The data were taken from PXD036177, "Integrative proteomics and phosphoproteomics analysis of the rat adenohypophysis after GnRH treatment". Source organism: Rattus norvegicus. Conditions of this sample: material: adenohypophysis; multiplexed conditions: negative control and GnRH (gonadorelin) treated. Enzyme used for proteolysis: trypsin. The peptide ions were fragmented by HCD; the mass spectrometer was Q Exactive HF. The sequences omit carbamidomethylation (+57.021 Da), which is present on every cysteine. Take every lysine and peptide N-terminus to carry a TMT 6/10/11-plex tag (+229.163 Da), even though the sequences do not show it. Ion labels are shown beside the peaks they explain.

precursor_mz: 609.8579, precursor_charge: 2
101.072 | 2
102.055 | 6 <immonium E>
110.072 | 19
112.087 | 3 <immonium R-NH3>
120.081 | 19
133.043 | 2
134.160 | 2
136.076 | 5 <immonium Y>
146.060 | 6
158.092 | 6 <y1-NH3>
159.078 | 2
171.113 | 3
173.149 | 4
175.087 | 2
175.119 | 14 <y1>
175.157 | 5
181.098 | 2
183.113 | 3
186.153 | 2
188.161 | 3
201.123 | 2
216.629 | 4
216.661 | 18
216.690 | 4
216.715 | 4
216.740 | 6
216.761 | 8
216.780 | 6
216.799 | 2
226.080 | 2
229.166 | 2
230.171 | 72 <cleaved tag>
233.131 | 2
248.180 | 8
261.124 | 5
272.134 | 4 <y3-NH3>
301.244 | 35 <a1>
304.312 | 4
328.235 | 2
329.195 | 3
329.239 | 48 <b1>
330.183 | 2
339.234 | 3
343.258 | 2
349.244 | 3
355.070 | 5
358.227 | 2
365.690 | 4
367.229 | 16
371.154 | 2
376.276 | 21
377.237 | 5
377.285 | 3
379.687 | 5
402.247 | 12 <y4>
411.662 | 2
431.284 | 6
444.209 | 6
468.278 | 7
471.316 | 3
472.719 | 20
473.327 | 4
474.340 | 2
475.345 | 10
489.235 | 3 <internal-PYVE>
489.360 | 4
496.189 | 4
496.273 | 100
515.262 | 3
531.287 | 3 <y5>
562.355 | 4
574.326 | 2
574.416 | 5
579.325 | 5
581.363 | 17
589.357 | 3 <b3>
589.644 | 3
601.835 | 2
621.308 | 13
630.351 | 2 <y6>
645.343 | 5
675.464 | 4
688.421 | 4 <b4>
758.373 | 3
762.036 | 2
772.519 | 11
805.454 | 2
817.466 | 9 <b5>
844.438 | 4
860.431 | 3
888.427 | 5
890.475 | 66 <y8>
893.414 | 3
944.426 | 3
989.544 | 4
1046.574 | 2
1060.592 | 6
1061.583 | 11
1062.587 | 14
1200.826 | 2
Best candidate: VPYVELGGR
Confidence in the match: fairly high
Mods: only the fixed ones | Formula: C53[13C]4H92N13[15N]O15 | Monoisotopic mass: 1217.6971 Da | Precursor error: +3.4 ppm | Share of listed intensity explained: 36% | Bonds covered: 5 of 8 | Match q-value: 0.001 | Protein: Synaptotagmin-5 (Syt5, P47861) | Location: 181-189 | Organism: Rattus norvegicus | Observed mass: 1217.701 Da | Residues whose order the peaks leave open: P2-Y3, L6-G8
Apparently also in the isolation window: FEDHEGLPTVVK (3+, m/z 610.35): y1 (376.28) | y2 (475.35) | y3 (574.42) | b3 (621.31) | y4 (675.46) | b4 (758.37) | y5 (772.52) | b6 (944.43)